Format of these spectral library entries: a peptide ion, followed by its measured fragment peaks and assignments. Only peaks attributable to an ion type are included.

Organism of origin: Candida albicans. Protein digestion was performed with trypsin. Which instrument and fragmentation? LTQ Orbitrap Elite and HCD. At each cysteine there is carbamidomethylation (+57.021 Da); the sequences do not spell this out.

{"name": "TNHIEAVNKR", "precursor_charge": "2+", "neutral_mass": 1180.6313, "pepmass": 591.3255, "peak_mz": [110.0722, 112.0878, 158.0932, 175.1200, 188.1042, 199.0720, 216.0994, 223.1565, 243.1457, 251.1513, 252.1108, 286.1887, 303.2162, 314.1728, 325.1621, 335.1482, 336.1307, 353.1589, 365.1932, 383.2048, 400.2336, 417.2584, 438.2491, 448.2352, 449.2155, 466.2429, 475.2695, 483.7803, 516.3279, 532.2922, 540.8030, 541.3034, 570.3369, 578.2610, 582.3199, 582.8135, 587.3659, 595.2846, 649.2950, 666.3265, 698.3962, 699.3837, 716.4092, 765.3915, 812.4715, 829.4935, 966.5533], "intensity": [88, 2, 3, 37, 2, 3, 7, 25, 3, 17, 10, 2, 5, 2, 4, 17, 26, 68, 2, 2, 5, 8, 4, 2, 5, 9, 3, 50, 8, 9, 5, 5, 3, 3, 3, 24, 30, 4, 2, 2, 6, 6, 100, 2, 4, 70, 14], "assignment": ["immonium H", "immonium R-NH3", "y_1-NH3", "y_1", "a_2", "b_2-NH3", "b_2", "int HI-CO", "int NK", "int HI", "int NH", "y_2-NH3", "y_2", "int IEA", "a_3", "b_3-H2O", "b_3-NH3", "b_3", "int NHI", "b_7²⁺", "y_3-NH3", "y_3", "a_4", "b_4-H2O", "b_4-NH3", "b_4", "y_8-NH3²⁺", "y_8²⁺", "y_4", "y_9-NH3²⁺", "y_9²⁺", "y_9²⁺ iso1", "y_5-NH3", "b_5-NH3", "p-H2O²⁺", "p-NH3²⁺", "y_5", "b_5", "b_6-NH3", "b_6", "y_6-H2O", "y_6-NH3", "y_6", "b_7", "y_7-NH3", "y_7", "y_8"]}
Assignment confidence: firm

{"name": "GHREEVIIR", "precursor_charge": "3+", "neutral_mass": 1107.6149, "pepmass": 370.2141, "peak_mz": [102.0559, 110.0721, 112.0878, 157.1094, 158.0932, 167.0939, 175.1199, 176.0993, 195.0892, 240.6202, 271.1779, 288.2045, 305.1422, 351.2078, 354.6773, 401.2893, 415.1965, 448.7713, 449.2647, 452.2395, 457.7769, 480.2346, 500.3583, 526.3079, 581.2811, 609.2767, 629.3962, 708.3457, 758.4375], "intensity": [21, 63, 18, 6, 18, 32, 100, 14, 30, 13, 24, 73, 31, 41, 6, 95, 9, 8, 13, 5, 39, 8, 26, 12, 19, 42, 8, 11, 6], "assignment": ["immonium E", "immonium H", "immonium R-NH3", "y_1-H2O", "y_1-NH3", "a_2", "y_1", "b_3²⁺", "b_2", "b_4²⁺", "y_2-NH3", "y_2", "b_5²⁺", "y_8³⁺", "b_6²⁺", "y_3", "int REE", "y_7-H2O²⁺", "y_7-NH3²⁺", "a_4", "y_7²⁺", "b_4", "y_4", "y_8²⁺", "a_5", "b_5", "y_5", "b_6", "y_6"]}
Assignment confidence: firm

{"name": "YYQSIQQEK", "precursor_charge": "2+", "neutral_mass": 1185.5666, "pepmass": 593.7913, "peak_mz": [101.0720, 102.0558, 129.1031, 130.0871, 136.0766, 147.1137, 258.1469, 299.1407, 327.1359, 329.1842, 386.2094, 387.1892, 404.2168, 421.7242, 457.2469, 503.2546, 514.2668, 515.2488, 645.3618, 732.3926, 842.4391, 843.4276, 860.4520], "intensity": [15, 5, 18, 8, 100, 13, 4, 39, 4, 3, 5, 6, 6, 5, 2, 2, 4, 8, 5, 17, 4, 12, 10], "assignment": ["immonium Q", "immonium E", "y_1-H2O", "y_1-NH3", "immonium Y", "y_1", "y_2-H2O", "a_2", "b_2", "int QSI", "y_3-H2O", "y_3-NH3", "y_3", "y_7-H2O²⁺", "int QSIQ", "y_8-H2O²⁺", "y_4-H2O", "y_4-NH3", "y_5", "y_6", "y_7-H2O", "y_7-NH3", "y_7"]}
Assignment confidence: firm

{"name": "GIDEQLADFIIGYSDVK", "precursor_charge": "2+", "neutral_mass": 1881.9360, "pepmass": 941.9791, "peak_mz": [101.0718, 102.0559, 120.0816, 129.1031, 130.0869, 136.0765, 143.1189, 147.1137, 171.1133, 246.1824, 286.1418, 373.1378, 448.2398, 594.2854, 656.3314, 668.3257, 710.3365, 781.4073, 1156.5750, 1227.6217], "intensity": [27, 18, 82, 63, 18, 100, 43, 38, 28, 18, 24, 19, 22, 18, 10, 42, 11, 15, 18, 19], "assignment": ["immonium Q", "immonium E", "immonium F", "y_1-H2O", "y_1-NH3", "immonium Y", "a_2", "y_1", "b_2", "y_2", "b_3", "int DEQ", "y_4", "y_5-NH3", "b_6", "y_6", "b_7-NH3", "y_7", "y_10", "y_11"]}
Assignment confidence: firm

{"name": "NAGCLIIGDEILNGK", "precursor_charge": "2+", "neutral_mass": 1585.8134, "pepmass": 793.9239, "peak_mz": [102.0557, 129.1032, 130.0874, 133.0437, 147.1136, 158.0927, 186.0884, 204.1354, 243.1104, 318.1793, 431.2646, 516.2238, 845.4416, 958.5259, 1071.6067], "intensity": [24, 100, 38, 19, 73, 33, 58, 27, 23, 36, 35, 22, 54, 56, 30], "assignment": ["immonium E", "y_1-H2O", "y_1-NH3", "immonium C(cam)", "y_1", "a_2", "b_2", "y_2", "b_3", "y_3", "y_4", "b_5", "y_8", "y_9", "y_10"]}
Assignment confidence: good